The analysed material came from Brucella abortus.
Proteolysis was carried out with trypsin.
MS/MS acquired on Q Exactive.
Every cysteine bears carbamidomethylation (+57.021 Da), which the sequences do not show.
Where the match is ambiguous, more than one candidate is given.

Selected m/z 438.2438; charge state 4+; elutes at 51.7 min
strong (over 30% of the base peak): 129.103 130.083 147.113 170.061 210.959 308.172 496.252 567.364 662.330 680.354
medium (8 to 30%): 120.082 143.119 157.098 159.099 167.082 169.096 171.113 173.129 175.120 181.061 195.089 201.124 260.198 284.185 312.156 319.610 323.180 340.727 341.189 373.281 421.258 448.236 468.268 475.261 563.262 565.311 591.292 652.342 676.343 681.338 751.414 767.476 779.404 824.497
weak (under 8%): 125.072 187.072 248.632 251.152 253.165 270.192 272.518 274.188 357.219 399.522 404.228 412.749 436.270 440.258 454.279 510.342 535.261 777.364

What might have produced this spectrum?
EDIRPSVEGSIGHLLK [confident]

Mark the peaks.
y1-H2O 129.103
y1 147.113
b4-H2O++ 248.632
y2 260.198
y5++ 284.185
internal-IGH 308.172
y6++ 340.727
y3 373.281
y8++ 412.749
internal-IGHL 421.258
internal-IRPS 454.279
y9-H2O++ 468.268
b4-H2O 496.252
y4 510.342
y5 567.364
y7 767.476
b7-H2O 779.404
y8 824.497